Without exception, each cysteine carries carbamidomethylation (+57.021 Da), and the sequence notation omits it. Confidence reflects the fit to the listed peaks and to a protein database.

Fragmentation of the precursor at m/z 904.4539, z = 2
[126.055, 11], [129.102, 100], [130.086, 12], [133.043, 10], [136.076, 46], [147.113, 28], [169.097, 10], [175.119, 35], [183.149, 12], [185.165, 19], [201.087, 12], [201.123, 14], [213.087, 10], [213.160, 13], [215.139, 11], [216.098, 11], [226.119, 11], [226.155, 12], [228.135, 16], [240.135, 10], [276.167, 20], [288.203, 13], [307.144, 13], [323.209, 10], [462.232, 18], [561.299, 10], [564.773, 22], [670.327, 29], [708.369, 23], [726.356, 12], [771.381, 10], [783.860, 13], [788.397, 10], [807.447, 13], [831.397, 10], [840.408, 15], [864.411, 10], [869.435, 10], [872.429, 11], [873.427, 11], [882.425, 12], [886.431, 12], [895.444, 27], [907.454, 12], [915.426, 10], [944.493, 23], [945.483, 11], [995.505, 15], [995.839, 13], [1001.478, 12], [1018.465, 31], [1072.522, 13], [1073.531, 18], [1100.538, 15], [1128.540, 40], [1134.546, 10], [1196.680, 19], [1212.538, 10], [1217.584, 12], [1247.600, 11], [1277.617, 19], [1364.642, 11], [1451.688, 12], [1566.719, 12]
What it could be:
  KLDSSGFEHVFVGETR [99%]
Calculated mass: 1806.8901 Da
Observed mass: 1806.893 Da
Order not fixed by the main ion series: G6-F7, G13-E14
Annotated peaks: 175.119 = y1, 895.444 = p-H2O++, 944.493 = y8, 708.369 = y6, 276.167 = y2, 1277.617 = y11, 462.232 = y4, 1073.531 = y9, 1100.538 = b10, 840.408 = y15++, 807.447 = y7, 783.860 = y14++, 1001.478 = b9, 1566.719 = y14, 726.356 = y13++, 1451.688 = y13, 1247.600 = b11, 1364.642 = y12, 831.397 = y15-H2O++, 864.411 = b8, 561.299 = y5

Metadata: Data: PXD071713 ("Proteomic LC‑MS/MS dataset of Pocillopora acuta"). The sample was obtained from Pocillopora acuta. Proteins were proteolysed with trypsin. Note that the data were acquired on Q Exactive HF with HCD fragmentation.